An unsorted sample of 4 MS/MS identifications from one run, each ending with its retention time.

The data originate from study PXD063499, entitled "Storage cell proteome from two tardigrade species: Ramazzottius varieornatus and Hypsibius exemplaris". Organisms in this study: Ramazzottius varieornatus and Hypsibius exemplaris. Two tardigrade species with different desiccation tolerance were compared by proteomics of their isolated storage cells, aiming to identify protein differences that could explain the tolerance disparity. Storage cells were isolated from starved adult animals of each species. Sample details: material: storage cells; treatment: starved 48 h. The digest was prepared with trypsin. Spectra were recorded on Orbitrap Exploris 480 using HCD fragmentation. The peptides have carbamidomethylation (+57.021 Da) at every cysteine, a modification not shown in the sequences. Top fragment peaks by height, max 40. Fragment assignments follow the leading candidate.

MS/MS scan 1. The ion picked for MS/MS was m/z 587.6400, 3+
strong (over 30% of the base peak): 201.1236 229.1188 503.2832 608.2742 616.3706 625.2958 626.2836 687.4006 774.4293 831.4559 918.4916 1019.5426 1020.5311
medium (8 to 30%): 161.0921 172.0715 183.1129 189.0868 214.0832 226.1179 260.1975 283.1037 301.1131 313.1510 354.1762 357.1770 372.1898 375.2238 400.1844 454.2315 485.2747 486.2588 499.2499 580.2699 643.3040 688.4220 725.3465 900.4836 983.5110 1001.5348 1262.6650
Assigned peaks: y2 (260.1975) | y3 (375.2238) | y4 (503.2832) | y5 (616.3706) | y6 (687.4006) | y7 (774.4293) | y8 (831.4559) | y9 (918.4916) | y10 (1019.5426) | y13 (1262.6650) | b2 (229.1188) | b4 (400.1844) | b5 (499.2499) | b7 (643.3040) | y4-H2O (485.2747) | y4-NH3 (486.2588) | y9-H2O (900.4836) | y10-H2O (1001.5348) | b7-H2O (625.2958) | b7-NH3 (626.2836) | b8-NH3 (725.3465) | a2 (201.1236) | a4 (372.1898) | int. TS-CO (161.0921) | int. GN (172.0715) | int. TS (189.0868) | int. EGN-H2O (283.1037) | int. EGN (301.1131) | int. LQD (357.1770)
Best match: VEGNVGSVTSGSALQDLK (0.99)
RT (min): 71.2

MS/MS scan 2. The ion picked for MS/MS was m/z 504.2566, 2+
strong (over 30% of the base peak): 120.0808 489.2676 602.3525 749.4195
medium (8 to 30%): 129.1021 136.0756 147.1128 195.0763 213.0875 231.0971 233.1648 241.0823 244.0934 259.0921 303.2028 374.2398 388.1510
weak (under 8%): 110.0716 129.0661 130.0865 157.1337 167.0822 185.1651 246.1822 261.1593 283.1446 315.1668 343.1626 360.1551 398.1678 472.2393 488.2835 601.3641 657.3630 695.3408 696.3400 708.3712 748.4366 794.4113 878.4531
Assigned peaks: y1 (147.1128) | y2 (246.1822) | y3 (303.2028) | y4 (374.2398) | y5 (489.2676) | y6 (602.3525) | y7 (749.4195) | b2 (259.0921) | y1-H2O (129.1021) | y1-NH3 (130.0865) | y5-NH3 (472.2393) | b2-H2O (241.0823) | b3-H2O (388.1510) | a2 (231.0971) | int. AG (129.0661) | int. FL-CO (233.1648) | int. N[+0.9840]AG (244.0934) | int. FL (261.1593) | int. N[+0.9840]AGV (343.1626) | imm. F (120.0808)
Best match: EEFLN[+0.9840]AGVK (0.99)
RT (min): 57.3

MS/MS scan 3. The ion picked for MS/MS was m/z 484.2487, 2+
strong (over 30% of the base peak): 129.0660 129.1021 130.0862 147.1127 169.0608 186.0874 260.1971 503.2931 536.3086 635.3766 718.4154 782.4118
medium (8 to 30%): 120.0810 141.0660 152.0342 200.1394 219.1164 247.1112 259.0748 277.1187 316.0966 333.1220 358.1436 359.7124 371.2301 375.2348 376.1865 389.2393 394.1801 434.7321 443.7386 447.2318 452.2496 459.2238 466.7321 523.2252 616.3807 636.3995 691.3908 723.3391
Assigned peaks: y1 (147.1127) | y2 (260.1971) | y3 (389.2393) | y4 (536.3086) | y5 (635.3766) | y6 (782.4118) | b2 (186.0874) | b3 (333.1220) | y1-H2O (129.1021) | y1-NH3 (130.0862) | y3-H2O (371.2301) | y6-CH4SO (718.4154) | b2-NH3 (169.0608) | b3-NH3 (316.0966) | precursor-CH4SO++ (452.2496) | int. M[+15.9949]V-CO (219.1164) | int. M[+15.9949]V (247.1112) | int. FE (277.1187) | int. VFE (376.1865) | int. M[+15.9949]VF (394.1801) | int. M[+15.9949]VFE (523.2252) | imm. F (120.0810)
Best match: GQM[+15.9949]VFEIK (0.99)
RT (min): 54.9

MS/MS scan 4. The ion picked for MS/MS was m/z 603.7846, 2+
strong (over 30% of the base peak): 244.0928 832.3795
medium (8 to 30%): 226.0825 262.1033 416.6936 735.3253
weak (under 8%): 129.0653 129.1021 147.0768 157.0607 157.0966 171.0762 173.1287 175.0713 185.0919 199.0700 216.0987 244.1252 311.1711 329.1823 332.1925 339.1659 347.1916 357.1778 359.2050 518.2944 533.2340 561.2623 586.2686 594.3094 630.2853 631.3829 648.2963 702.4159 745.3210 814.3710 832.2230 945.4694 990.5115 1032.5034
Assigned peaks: y3 (359.2050) | y5 (561.2623) | y6 (648.2963) | y7 (735.3253) | y8 (832.3795) | y8++ (416.6936) | y9 (945.4694) | y10 (1032.5034) | b2 (175.0713) | b3 (262.1033) | y2-H2O (185.0919) | y6-H2O (630.2853) | y8-H2O (814.3710) | b2-H2O (157.0607) | b3-H2O (244.0928) | b4-H2O (357.1778) | a2 (147.0768)
Best match: SSSLPSSSDRPS (0.99)
RT (min): 29.9